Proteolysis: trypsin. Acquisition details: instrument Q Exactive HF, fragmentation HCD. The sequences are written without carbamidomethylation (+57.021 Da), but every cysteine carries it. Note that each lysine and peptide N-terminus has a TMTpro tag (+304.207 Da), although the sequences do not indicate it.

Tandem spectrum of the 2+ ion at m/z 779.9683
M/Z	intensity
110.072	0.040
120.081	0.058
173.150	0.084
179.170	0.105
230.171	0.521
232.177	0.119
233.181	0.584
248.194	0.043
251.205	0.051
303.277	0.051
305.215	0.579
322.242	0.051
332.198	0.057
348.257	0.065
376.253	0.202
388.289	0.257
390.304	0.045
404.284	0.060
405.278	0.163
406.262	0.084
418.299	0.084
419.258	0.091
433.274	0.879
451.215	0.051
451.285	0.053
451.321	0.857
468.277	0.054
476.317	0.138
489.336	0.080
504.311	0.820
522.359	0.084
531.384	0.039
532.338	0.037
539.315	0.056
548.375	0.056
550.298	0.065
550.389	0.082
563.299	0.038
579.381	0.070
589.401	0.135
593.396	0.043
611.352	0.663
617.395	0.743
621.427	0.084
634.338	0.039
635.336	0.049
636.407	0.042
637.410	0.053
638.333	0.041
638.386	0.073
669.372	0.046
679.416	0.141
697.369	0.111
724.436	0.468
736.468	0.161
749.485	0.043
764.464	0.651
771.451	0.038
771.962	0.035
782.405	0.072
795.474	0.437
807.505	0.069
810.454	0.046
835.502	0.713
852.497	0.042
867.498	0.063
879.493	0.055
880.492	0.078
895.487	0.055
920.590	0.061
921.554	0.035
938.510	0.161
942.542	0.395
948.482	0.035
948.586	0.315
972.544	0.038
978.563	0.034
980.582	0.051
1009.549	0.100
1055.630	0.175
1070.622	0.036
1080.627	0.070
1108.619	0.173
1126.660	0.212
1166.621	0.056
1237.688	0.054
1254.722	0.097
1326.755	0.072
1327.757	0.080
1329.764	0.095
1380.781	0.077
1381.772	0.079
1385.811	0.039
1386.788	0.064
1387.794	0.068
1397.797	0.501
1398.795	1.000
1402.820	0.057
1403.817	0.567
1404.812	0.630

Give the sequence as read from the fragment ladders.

The precursor sits at m/z 779.9683 with charge 2+, so the neutral mass is 1557.922 Da.

Stepping through the y ions from the C-terminus, beginning from water plus a proton (19.018):
y1 451.321: +432.303 = K(+304.21)
y2 611.352: +160.031 = C(+57.02)
y3 724.436: +113.084 = L/I
y4 795.474: +71.038 = A
y5 942.542: +147.068 = F
y6 1055.630: +113.088 = L/I
y7 1126.660: +71.030 = A
Gap between the last y ion and the whole peptide (MH+): 432.27 = Q with the terminal +304.21

Reading from the N-terminal end, the b series starts at a proton (1.007):
b1 433.274: +432.267 = Q with the terminal +304.21
b2 504.311: +71.037 = A
b3 617.395: +113.084 = L/I
b4 764.464: +147.069 = F
b5 835.502: +71.038 = A
b6 948.586: +113.084 = L/I
b7 1108.619: +160.033 = C(+57.02)
Interval from the last b ion to the full peptide (MH+ less H2O): 432.30 = K(+304.21)

QALFALCK, calculated mass 1557.920 Da, is the peptide that was matched. Telling L from I takes more than these masses.

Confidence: 99%
Peak identities: imm(F) (120.081), whole tag (305.215), internal-ALF (332.198), a1 (405.278), b1 (433.274), y1 (451.321), a2 (476.317), b2 (504.311), a3 (589.401), y2 (611.352), b3 (617.395), y3 (724.436), a4 (736.468), b4 (764.464), precursor-NH3²⁺ (771.451), y4 (795.474), a5 (807.505), b5 (835.502), a6 (920.590), y5 (942.542), b6 (948.586), y6 (1055.630), a7 (1080.627), b7 (1108.619), y7 (1126.660)